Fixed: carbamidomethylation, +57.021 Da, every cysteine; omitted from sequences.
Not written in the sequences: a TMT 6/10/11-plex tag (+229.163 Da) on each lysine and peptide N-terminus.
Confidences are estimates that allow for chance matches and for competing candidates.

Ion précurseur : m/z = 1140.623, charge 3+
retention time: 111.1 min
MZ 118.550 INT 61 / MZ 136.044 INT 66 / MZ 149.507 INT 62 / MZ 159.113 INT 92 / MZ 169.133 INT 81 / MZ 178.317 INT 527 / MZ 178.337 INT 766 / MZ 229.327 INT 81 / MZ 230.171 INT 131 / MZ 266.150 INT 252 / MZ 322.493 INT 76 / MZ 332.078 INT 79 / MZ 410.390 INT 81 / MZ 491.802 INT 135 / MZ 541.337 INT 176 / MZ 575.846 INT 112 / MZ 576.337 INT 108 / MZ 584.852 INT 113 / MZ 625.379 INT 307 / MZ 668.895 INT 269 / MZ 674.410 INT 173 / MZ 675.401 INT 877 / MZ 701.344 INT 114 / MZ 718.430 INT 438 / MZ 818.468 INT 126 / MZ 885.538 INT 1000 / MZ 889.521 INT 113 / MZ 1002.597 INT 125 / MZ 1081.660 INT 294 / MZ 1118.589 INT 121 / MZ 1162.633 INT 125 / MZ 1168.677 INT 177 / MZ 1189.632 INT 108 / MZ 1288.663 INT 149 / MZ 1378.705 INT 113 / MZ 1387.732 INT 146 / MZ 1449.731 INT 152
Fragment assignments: 818.468 = y5; 889.521 = y6 +A; 1002.597 = y7 +I; 1162.633 = y8 +C; 1378.705 = y10 +TD; 1449.731 = y11 +A; 576.337 = b3 +AQF; 675.401 = b4 +V; 885.538 = b6 +PL; 1081.660 = b8 +PV; 1168.677 = b9 +S; 230.171 = cleaved tag
Peptide call: AQFVPLPVSVSVEFAVAATDCIAKEVVD
P(correct): 90%
Elemental formula: C150[13C]8H253N33[15N]2O46S | Calculated mass: 3418.8464 Da | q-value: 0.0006 | Protein match: Alpha-2-HS-glycoprotein (AHSG, P12763) | Protein positions: 188-215 | Specificity: one end was not made by the enzyme | Order not fixed by the main ion series: A1-F3, P5-L6, P7-V8, V10-A17, T19-D20, K24-D28

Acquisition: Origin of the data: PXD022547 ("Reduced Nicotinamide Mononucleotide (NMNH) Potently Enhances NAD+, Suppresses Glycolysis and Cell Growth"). Sample from Homo sapiens. Conditions of this sample: material: cultured cells. Digestion: trypsin. Peptides were fragmented with HCD and the spectra were recorded on Orbitrap Fusion Lumos.